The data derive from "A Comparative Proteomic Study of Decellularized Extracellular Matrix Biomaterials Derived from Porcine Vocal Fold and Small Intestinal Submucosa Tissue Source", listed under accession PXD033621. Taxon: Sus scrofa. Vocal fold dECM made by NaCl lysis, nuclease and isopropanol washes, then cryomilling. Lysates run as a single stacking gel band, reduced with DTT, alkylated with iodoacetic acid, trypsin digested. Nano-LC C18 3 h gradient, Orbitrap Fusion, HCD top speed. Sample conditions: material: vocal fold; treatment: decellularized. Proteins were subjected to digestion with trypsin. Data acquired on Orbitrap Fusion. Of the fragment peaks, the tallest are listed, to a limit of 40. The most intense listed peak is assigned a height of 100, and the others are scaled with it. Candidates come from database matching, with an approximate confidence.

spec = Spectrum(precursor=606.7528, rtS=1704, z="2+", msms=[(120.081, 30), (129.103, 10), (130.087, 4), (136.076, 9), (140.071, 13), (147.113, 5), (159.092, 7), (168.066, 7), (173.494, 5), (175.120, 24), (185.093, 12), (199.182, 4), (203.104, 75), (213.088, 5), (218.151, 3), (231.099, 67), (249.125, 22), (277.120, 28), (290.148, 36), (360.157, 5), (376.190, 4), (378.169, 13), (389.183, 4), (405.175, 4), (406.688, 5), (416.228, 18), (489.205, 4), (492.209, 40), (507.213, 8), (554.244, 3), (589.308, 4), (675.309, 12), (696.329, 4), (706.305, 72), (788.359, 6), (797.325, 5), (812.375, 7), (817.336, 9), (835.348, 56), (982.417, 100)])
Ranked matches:
- TEFEVDSDDR, probability 0.99
Mods: none
Calculated monoisotopic mass: 1211.4942 Da
Matched intensity: 80%
Cleavages seen: 7 of 9
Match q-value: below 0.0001
Residues whose order the peaks leave open: T1-E2, V5-D6
Matched peaks: y1 +R 175.12; y2 +D 290.15; y3 +D 405.18; y4 +S 492.21; y6 +VD 706.31; y7 +E 835.35; y8 +F 982.42; b2 +TE 231.10; b3 +F 378.17; b4 +E 507.21; y7-H2O 817.34; b2-H2O 213.09; b3-H2O 360.16; b4-H2O 489.21; a2 203.10; internal-EF-CO 249.13; internal-EF 277.12; internal-FEV 376.19; F immonium 120.08